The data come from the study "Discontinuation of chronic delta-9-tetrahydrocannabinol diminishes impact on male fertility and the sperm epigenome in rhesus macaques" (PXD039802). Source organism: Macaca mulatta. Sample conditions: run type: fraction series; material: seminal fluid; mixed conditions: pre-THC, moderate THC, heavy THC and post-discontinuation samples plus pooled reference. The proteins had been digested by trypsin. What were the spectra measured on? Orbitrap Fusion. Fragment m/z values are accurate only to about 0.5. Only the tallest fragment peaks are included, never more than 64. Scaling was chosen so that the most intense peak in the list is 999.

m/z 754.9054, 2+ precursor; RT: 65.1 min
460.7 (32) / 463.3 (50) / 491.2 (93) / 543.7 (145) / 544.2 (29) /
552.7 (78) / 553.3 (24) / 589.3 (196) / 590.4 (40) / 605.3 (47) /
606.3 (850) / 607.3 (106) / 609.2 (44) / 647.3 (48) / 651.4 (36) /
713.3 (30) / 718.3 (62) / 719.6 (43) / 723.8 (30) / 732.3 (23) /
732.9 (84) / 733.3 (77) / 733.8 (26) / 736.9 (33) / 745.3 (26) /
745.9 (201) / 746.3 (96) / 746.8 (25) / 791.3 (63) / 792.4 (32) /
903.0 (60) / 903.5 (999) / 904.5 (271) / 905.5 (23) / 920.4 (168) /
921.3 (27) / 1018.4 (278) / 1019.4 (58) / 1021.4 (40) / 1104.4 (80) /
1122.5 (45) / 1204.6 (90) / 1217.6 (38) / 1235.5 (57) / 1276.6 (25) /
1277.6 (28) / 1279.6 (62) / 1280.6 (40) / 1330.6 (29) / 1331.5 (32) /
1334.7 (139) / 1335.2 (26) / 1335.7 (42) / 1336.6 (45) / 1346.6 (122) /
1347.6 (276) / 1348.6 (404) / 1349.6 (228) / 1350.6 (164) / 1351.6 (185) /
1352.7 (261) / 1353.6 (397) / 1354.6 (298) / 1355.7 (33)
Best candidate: [TMTpro]-WDGQETTLVR
Certainty: 0.99
Alternative assignments: -
Modified residues: a TMTpro tag on the N-terminus; Elemental formula: C60[13C]7H106N16[15N]2O21; Precursor error: +0.5 ppm; Intensity explained: 50%; Cleavages seen: 8 of 9; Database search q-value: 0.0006; Protein: Fatty acid binding protein 3 (FABP3, G7MI71); Taxon: Macaca mulatta; Measured neutral mass: 1507.796 Da; Order not fixed by the main ion series: G3-Q4
Peak identities:
  903.5 y8
  606.3 b2
  1018.4 y9
  904.5 y8+i
  745.9 p-H2O^2
  589.3 y5
  920.4 b5
  1334.7 b9
  607.3 b2+i
  491.2 b1
  1104.4 b7-H2O
  791.3 b4
  718.3 y6
  1019.4 y9+i
  1235.5 b8
  463.3 a1
  1122.5 b7
  1021.4 b6
  590.4 y5+i
  1217.6 b8-H2O
  792.4 b4+i
  921.3 b5+i